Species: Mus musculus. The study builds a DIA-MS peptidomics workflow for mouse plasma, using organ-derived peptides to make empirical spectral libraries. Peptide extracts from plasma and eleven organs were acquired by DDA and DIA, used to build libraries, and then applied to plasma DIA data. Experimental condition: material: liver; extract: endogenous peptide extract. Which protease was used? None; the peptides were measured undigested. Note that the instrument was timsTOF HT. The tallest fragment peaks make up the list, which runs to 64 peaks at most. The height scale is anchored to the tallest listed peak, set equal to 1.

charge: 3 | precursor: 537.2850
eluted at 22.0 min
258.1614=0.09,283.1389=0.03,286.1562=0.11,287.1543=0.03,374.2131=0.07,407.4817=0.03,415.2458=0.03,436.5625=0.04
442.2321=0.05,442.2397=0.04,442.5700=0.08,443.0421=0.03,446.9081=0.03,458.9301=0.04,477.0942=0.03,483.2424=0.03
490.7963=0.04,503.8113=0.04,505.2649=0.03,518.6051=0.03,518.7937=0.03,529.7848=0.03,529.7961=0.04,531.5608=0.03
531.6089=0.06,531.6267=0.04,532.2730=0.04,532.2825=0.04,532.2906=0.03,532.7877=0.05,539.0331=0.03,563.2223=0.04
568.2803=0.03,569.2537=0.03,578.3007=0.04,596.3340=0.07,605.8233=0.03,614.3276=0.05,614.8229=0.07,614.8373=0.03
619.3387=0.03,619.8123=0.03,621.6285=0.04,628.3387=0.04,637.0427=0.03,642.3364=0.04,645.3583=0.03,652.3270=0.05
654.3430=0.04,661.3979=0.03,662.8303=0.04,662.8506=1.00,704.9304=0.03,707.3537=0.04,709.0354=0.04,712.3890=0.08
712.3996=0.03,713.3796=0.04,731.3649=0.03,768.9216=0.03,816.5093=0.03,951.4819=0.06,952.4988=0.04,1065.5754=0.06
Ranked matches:
- WVPYINGKFKKDD | 99%
Elemental formula: C77H112N18O20; Theoretical neutral mass: 1608.8300 Da; Mass error: +1.9 ppm; Share of listed intensity explained: 46%; Bond coverage: 7 of 12; Source protein: Cytochrome b-c1 complex subunit 10 (Uqcr11, Q9CPX8); Location: 44-56; Protein's organism: Mus musculus
Fragment matches: y11^2 662.8506, b2 286.1562, a2 258.1614, y12^2 712.3890, prec-17^3 531.6089, y8 951.4819, y9^2 532.7877, y10^2 614.3276, y5 652.3270, y11^3 442.2397, y11-17^2 654.3430, y4 505.2649